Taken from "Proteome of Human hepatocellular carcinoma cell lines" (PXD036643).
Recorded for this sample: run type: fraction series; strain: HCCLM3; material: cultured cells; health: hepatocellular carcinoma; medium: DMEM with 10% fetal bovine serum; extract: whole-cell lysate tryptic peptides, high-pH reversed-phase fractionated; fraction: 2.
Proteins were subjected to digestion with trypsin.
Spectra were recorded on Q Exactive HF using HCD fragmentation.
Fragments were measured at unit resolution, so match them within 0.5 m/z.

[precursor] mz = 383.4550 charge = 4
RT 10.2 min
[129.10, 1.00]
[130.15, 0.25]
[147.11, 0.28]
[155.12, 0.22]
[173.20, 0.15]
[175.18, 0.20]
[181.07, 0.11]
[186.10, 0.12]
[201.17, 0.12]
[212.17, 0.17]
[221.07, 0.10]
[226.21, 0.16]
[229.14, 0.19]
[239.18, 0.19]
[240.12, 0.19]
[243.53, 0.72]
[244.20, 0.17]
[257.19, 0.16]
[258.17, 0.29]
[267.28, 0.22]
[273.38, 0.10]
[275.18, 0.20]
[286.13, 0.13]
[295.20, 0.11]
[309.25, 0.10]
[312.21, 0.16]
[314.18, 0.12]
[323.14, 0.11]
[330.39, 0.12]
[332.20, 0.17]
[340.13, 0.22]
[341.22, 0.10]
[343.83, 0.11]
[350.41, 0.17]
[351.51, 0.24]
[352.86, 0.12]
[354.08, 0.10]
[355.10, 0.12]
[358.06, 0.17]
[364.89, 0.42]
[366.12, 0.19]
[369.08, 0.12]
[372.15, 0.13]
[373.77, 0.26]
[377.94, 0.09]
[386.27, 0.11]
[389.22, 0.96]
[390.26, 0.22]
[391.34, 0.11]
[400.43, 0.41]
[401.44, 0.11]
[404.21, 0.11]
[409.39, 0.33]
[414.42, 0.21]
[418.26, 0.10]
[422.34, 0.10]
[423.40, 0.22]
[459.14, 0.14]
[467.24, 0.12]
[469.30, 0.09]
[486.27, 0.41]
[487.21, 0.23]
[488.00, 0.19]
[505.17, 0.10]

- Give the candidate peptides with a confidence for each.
  LKEHHTVEAPGGQK [99%]

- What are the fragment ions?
  129.10: y1-18, 389.22: y4, 486.27: y5, 147.11: y1, 390.26: y4 iso1, 423.40: b7^2, 275.18: y2, 332.20: y3

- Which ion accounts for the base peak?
  Ion: y1-18. m/z: 129.10. Corresponds to the last residue (K), charge 1+ after loss of water.

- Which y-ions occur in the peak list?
  y1, y2, y3, y4 and y5.

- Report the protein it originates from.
  Calmodulin-regulated spectrin-associated protein 2 (CAMSAP2, Q08AD1), residues 202 to 215.

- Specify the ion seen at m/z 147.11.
  That's y1 at m/z 147.11, in other words the last residue (K), charge 1+.